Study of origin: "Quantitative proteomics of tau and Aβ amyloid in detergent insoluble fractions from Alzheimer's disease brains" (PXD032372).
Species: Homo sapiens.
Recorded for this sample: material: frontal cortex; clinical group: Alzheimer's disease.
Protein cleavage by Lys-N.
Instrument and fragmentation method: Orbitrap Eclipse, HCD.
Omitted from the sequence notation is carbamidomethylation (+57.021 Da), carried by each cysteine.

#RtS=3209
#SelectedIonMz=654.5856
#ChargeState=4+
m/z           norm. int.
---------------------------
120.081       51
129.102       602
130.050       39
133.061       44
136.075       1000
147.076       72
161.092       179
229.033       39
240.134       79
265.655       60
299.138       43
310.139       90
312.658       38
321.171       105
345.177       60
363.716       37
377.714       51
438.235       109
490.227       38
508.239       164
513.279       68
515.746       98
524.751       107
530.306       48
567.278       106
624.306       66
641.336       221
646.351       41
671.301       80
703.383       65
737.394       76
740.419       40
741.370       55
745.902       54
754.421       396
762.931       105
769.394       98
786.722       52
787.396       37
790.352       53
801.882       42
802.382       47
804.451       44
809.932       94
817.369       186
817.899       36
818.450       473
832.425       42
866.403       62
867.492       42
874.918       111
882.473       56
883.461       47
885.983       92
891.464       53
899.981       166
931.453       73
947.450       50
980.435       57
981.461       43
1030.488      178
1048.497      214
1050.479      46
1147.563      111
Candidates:
- KQQQQLLNLRQEQYYSEKYQ [secure, 99%]
Modifications: none
Theoretical neutral mass: 2614.3140 Da
Precursor mass error: -0.3 ppm
Cleavages seen: 11 of 19
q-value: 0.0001
From protein: 1-phosphatidylinositol 4,5-bisphosphate phosphodiesterase beta-1 (PLCB1, Q9NQ66)
Position in protein: 1011-1030
Neutral mass: 2614.313 Da
Interpreted peaks: 147.08 is y1, 310.14 is y2, 438.24 is y3, 567.28 is y4, 817.37 is y6, 980.44 is y7, 817.90 is y12 2+, 874.92 is y13 2+, 931.45 is y14 2+, 513.28 is b4, 641.34 is b5, 321.17 is b5 2+, 754.42 is b6, 377.71 is b6 2+, 818.45 is b13 2+, 899.98 is b14 2+, 769.39 is b18 3+, 130.05 is y1-NH3, 866.40 is y13-NH3 2+, 240.13 is b2-NH3, 120.08 is b2-H2O 2+, 624.31 is b5-NH3, 312.66 is b5-NH3 2+, 737.39 is b6-NH3, 745.90 is b12-NH3 2+, 809.93 is b13-NH3 2+, 891.46 is b14-NH3 2+, 345.18 is int. SEK, 508.24 is int. YSEK, 136.08 is immonium Y
Another precursor seems to contribute: KSLGM[+15.9949]AVEDTVAA [z=2] - 161.09 is y2, 703.38 is b7, 832.43 is b8, 947.45 is b9, 1048.50 is b10, 1147.56 is b11